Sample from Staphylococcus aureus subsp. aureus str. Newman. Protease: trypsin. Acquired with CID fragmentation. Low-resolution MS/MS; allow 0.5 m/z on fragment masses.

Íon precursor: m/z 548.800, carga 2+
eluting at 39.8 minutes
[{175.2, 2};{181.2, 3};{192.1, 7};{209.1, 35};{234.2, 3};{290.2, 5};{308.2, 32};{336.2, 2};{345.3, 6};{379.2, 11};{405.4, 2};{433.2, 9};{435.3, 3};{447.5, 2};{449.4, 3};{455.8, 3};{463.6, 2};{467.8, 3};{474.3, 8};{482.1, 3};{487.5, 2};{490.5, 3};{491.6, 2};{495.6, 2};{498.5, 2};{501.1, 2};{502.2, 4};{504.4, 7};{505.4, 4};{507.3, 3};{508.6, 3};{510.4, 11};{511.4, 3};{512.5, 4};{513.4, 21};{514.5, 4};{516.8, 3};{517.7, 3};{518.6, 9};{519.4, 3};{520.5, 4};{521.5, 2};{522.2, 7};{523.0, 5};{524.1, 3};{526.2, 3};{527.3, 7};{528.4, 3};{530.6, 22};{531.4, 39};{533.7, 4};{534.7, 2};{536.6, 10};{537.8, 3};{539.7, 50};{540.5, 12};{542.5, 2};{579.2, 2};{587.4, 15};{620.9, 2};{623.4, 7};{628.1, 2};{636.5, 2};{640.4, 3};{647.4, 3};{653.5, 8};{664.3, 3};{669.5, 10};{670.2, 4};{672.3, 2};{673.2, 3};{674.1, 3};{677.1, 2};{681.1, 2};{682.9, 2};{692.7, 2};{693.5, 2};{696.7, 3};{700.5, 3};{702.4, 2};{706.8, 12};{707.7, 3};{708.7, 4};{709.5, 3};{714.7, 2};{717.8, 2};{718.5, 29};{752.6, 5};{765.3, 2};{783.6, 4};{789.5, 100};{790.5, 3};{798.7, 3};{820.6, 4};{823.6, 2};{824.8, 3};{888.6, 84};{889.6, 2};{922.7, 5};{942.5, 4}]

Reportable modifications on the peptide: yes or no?
No, nothing to report.

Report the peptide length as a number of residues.
It has 10 residues.

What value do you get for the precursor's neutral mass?
1095.585 Da, the result of (m/z minus 1.00728) times 2.

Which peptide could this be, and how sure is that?
AHVAMIEAVR (99%)

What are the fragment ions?
y1: 175.2
a2: 181.2
b2: 209.1
b3-H2O: 290.2
b3: 308.2
y3: 345.3
b4: 379.2
y4: 474.3
b5: 510.4
b5 13C: 511.4
y9^2: 513.4
precursor-H2O^2: 539.7
y5: 587.4
b6: 623.4
y6: 718.5
y7: 789.5
y7 13C: 790.5
b8: 823.6
y8: 888.6
y8 13C: 889.6

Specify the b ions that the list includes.
b2, b3, b4, b5, b6 and b8.

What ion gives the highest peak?
Identity of m/z 789.5: y7 - the last 7 residues (AMIEAVR), charge 1+.

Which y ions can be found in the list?
y1, y3, y4, y5, y6, y7, y8 and y9.